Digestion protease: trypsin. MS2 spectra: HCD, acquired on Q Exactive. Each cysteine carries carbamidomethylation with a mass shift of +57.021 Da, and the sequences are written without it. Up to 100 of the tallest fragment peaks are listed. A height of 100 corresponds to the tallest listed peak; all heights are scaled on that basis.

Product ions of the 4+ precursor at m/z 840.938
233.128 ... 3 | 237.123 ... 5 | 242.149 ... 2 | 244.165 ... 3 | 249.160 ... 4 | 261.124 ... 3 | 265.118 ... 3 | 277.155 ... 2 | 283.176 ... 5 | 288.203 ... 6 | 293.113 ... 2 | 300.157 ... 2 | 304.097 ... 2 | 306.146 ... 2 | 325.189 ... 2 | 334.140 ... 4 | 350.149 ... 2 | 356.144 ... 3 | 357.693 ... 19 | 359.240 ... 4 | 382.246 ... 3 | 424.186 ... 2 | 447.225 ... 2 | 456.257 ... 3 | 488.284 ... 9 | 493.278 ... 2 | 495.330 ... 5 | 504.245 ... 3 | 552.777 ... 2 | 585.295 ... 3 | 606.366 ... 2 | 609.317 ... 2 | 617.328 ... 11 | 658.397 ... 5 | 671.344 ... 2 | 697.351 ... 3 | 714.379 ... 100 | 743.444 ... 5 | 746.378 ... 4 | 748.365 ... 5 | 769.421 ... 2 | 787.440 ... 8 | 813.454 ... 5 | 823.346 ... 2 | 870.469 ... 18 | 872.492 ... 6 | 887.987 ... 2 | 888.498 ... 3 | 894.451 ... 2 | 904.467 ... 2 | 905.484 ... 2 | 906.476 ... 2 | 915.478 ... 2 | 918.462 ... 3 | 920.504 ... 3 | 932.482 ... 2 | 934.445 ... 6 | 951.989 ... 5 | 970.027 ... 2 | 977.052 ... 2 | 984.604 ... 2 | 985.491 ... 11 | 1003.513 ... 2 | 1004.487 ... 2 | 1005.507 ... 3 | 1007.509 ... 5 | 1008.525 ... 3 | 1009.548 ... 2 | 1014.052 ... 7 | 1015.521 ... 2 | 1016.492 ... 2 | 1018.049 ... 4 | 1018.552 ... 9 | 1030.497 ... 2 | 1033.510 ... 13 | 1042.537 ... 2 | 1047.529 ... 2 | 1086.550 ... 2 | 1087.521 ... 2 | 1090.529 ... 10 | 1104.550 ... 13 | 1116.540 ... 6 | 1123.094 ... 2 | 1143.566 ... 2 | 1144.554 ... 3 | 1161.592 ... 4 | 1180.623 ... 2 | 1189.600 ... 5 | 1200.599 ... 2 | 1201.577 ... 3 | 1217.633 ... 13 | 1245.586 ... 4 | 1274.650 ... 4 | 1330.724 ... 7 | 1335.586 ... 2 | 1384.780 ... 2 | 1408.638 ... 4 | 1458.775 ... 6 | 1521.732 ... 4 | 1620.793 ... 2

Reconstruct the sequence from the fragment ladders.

Taking the precursor at m/z 840.938 with its charge of 4+, we get a neutral mass of 3359.723 Da.

y-ion series, C-terminus onward, starting at 19.018 (water plus a proton):
y 359.240: +340.222 = a gap of unknown composition
y 488.284: +129.044 = E
y 617.328: +129.044 = E
y 714.379: +97.051 = P
y 813.454: +99.075 = V
y 870.469: +57.015 = G
y 985.491: +115.022 = D
y 1116.540: +131.049 = M
y 1245.586: +129.046 = E
y 1408.638: +163.052 = Y
y 1521.732: +113.094 = L/I
y 1620.793: +99.061 = V
The whole peptide (MH+) lies 1739.94 above the last y ion, matching a gap of unknown composition

Stepping through the b ions from the N-terminus, beginning from a proton (1.007):
b 456.257: +455.250 = a gap of unknown composition
b 585.295: +129.038 = E
b 748.365: +163.070 = Y
b 934.445: +186.080 = W
b 1033.510: +99.065 = V
b 1104.550: +71.040 = A
b 1217.633: +113.083 = L/I
b 1330.724: +113.091 = L/I
b 1458.775: +128.051 = Q

From b 1458.775, y 1620.793 and the neutral mass: 282.17 = a gap of unknown composition

From these steps alone: {455.250}EYWVALLQ{282.17}VLYEMDGVPEE{340.222}. Leu and Ile weigh the same, so both are written L.

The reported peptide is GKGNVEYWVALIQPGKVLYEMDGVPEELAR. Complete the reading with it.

455.250: GKGNV, 455.249 by calculation
282.17: PGK, 282.169 by calculation
340.222: LAR, 340.222 by calculation
The peptide's calculated mass is 3359.722 Da.

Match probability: 99%
Peaks accounted for:
359.240: y3
488.284: y4
617.328: y5
714.379: y6
357.693: y6²⁺
813.454: y7
870.469: y8
985.491: y9
1116.540: y10
1245.586: y11
1408.638: y12
1521.732: y13
1620.793: y14
951.989: y17²⁺
456.257: b5
585.295: b6
748.365: b7
934.445: b8
1033.510: b9
1104.550: b10
552.777: b10²⁺
1217.633: b11
609.317: b11²⁺
1330.724: b12
1458.775: b13
920.504: b17²⁺
977.052: b18²⁺
1123.094: b20²⁺
1274.650: b23²⁺
915.478: b25³⁺
697.351: y6-NH3
894.451: y16-H2O²⁺
1007.509: y18-NH3²⁺
1016.492: b9-NH3
1086.550: b10-H2O
1087.521: b10-NH3
1200.599: b11-NH3
769.421: b14-H2O²⁺
242.149: internal IQ
249.160: internal LY-CO
265.118: internal EY-CO
277.155: internal LY
283.176: internal PGK
293.113: internal EY
304.097: internal MDG
350.149: internal YW
356.144: internal PEE
382.246: internal PGKV
495.330: internal PGKVL
658.397: internal PGKVLY